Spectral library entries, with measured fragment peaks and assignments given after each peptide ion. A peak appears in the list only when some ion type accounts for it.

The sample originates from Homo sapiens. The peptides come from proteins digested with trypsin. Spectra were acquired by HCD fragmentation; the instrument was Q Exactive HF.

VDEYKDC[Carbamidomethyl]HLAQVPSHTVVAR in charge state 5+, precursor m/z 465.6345
```
136.075/44 imm Y
175.118/26 y(1)
187.107/12 a(2)
200.102/40 int(AQ)
215.101/20 b(2)
217.080/47 int(DE-CO)
225.098/11 int(SH)
245.076/35 int(DE)
246.154/10 y(2)
298.097/11 int(C[Carbamidomethyl]H)
313.186/12 int(LAQ)
332.697/47 y(6)-H2O²⁺
341.701/40 y(6)²⁺
344.146/9 b(3)
345.223/50 y(3)
376.209/16 y(7)-H2O²⁺
385.217/18 y(7)²⁺
423.199/11 int(PSHT)
424.738/35 y(8)-H2O²⁺
433.744/74 y(8)²⁺
444.292/56 y(4)
524.208/18 b(8)²⁺
545.337/94 y(5)
580.752/10 b(9)²⁺
581.251/13 b(9)²⁺ isotope
582.822/14 y(11)²⁺
661.007/9 y(17)³⁺
661.337/14 y(17)³⁺ isotope
682.394/20 y(6)
751.418/10 y(7)-H2O
769.428/17 y(7)
848.464/24 y(8)-H2O
866.477/100 y(8)
910.344/9 b(7)
```
Probability correct: 99%

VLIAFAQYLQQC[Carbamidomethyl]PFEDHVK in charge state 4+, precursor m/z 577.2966
```
120.080/100 imm F
129.102/31 y(1)-H2O
130.086/12 y(1)-NH3
133.042/19 imm C(cam)
136.075/97 imm Y
147.112/29 y(1)
157.132/16 int(IA-CO)
185.128/16 int(IA)
185.164/64 a(2)
191.116/17 int(AF-CO)
199.180/30 int(LI-CO)
200.102/11 int(AQ)
213.159/40 b(2)
219.112/20 int(AF)
227.174/33 int(LI)
237.133/10 int(HV)
242.148/14 int(LQ)
257.123/17 int(QQ)
290.149/10 int(AFA)
298.212/9 int(LIA)
326.242/15 b(3)
347.170/10 int(FAQ)
383.238/22 y(3)
397.279/13 b(4)
436.217/22 y(7)²⁺
498.265/13 y(4)
544.346/12 b(5)
571.749/11 y(9)-NH3²⁺
626.258/15 int(PFEDH)
627.300/15 y(5)
635.289/21 y(10)-H2O²⁺
635.779/24 y(10)-NH3²⁺
725.324/14 int(PFEDHV)
774.372/13 y(6)
871.425/83 y(7)
1031.459/29 y(8)
1142.477/18 y(9)-NH3
1159.518/9 y(9)
1270.550/10 y(10)-NH3
```
Probability correct: 99%